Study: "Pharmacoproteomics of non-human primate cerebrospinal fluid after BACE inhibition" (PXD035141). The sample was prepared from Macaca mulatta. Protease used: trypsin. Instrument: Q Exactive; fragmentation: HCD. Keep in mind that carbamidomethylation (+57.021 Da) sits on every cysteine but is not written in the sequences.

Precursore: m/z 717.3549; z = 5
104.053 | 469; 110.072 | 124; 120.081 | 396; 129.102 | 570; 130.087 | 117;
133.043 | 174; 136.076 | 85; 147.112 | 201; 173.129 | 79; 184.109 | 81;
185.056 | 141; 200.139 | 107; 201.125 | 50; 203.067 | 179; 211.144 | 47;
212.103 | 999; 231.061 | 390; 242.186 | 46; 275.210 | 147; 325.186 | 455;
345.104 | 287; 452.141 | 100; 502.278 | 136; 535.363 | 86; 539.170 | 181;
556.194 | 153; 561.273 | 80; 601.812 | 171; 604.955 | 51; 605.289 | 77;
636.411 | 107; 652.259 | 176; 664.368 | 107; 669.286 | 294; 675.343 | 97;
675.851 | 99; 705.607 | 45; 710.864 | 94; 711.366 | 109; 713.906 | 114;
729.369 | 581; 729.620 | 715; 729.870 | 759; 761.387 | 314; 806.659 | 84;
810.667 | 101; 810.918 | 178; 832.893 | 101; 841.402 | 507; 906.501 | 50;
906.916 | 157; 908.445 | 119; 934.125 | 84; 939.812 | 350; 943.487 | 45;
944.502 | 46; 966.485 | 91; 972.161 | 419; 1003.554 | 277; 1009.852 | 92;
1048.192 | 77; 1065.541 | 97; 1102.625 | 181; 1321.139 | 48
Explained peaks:
  147.112 y_1
  275.210 y_2
  535.363 y_4
  636.411 y_5
  1065.541 y_9
  601.812 y_10++
  675.343 y_11++
  710.864 y_12++
  761.387 y_13++
  841.402 y_14++
  561.273 y_14+++
  906.916 y_15++
  604.955 y_15+++
  939.812 y_24+++
  972.161 y_25+++
  1009.852 y_26+++
  231.061 b_2
  345.104 b_3
  556.194 b_5
  669.286 b_6
  729.369 b_13++
  129.102 y_1-H2O
  130.087 y_1-NH3
  832.893 y_14-NH3++
  539.170 b_5-NH3
  652.259 b_6-NH3
  203.067 a_2
  184.109 internal NP-CO
  211.144 internal LP
  212.103 internal NP
  242.186 internal LK
  325.186 internal PNL
  104.053 imm. M
  110.072 imm. H
  120.081 imm. F
  133.043 imm. C(cam)
  605.289 y_15+++ iso1
  675.851 y_11++ iso1
  711.366 y_12++ iso1
  729.870 b_13++ iso1
Best candidate: DDNPNLPPLVRPEVDVMCTAFHDNEATFLKK
Probability correct: 99%
Mods: only the fixed ones
Elemental formula: C157H244N42O50S2
Calculated mass: 3581.7283 Da
Intensity explained: 76%
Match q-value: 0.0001
Order not fixed by the main ion series: P4-N5, P8-E13, V14-V16, D23-A26, F28-L29